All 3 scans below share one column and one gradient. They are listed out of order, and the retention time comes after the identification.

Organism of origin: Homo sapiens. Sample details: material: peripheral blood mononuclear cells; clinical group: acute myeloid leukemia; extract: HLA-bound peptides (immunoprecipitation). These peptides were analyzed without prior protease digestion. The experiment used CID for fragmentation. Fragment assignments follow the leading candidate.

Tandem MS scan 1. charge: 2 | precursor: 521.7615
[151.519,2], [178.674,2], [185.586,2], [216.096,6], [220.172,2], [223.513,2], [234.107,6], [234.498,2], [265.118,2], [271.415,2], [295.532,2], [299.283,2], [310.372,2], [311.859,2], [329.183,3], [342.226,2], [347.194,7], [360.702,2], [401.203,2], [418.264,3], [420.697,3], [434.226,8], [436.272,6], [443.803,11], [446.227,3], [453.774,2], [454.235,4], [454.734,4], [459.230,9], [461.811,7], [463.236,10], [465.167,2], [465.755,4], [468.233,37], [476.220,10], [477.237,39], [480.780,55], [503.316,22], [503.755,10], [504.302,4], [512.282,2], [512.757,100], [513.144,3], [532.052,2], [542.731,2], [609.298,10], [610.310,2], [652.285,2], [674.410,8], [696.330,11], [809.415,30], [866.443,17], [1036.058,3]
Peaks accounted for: {"512.757": "prec-H2O(2+)", "477.237": "b9(2+)", "468.233": "b9-H2O(2+)", "809.415": "b7", "866.443": "b8", "696.330": "b6", "609.298": "b5", "434.226": "y5", "347.194": "y4", "234.107": "y3", "216.096": "y3-H2O", "329.183": "y4-H2O", "446.227": "b4", "265.118": "int TY"}
Proposed peptides:
- STRTYSLGSA (99%)
Retention time: 51.8 min

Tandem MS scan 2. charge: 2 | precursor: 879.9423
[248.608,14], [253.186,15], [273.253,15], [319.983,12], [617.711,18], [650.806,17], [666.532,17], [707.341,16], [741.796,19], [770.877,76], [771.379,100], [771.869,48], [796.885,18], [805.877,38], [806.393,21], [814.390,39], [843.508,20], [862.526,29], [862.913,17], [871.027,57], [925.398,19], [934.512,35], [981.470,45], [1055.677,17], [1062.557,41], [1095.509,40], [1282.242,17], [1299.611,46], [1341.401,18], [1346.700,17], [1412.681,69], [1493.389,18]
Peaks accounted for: {"771.379": "b13(2+) M+1", "770.877": "b13(2+)", "1412.681": "b12", "1299.611": "b11", "981.470": "b8", "1062.557": "y9", "1095.509": "b9", "814.390": "b14(2+)", "805.877": "b14-NH3(2+)", "934.512": "y8"}
Proposed peptides:
- PNLNEEQRNGFIQSL (99%)
Retention time: 111.7 min

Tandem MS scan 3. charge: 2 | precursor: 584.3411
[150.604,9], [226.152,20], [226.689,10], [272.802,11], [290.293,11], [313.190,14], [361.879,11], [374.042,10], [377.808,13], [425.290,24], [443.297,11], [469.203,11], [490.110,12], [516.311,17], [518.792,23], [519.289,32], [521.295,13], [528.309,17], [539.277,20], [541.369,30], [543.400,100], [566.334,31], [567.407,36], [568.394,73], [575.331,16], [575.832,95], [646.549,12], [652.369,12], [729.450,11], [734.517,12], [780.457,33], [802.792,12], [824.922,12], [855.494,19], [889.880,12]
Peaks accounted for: {"575.832": "prec-NH3(2+)", "780.457": "b7", "518.792": "b9(2+)", "539.277": "b5", "226.152": "b2", "855.494": "y7", "516.311": "y4", "575.331": "prec-H2O(2+)", "313.190": "b3", "652.369": "b6"}
Proposed peptides:
- KPSPELKQQL (98%)
Retention time: 44.8 min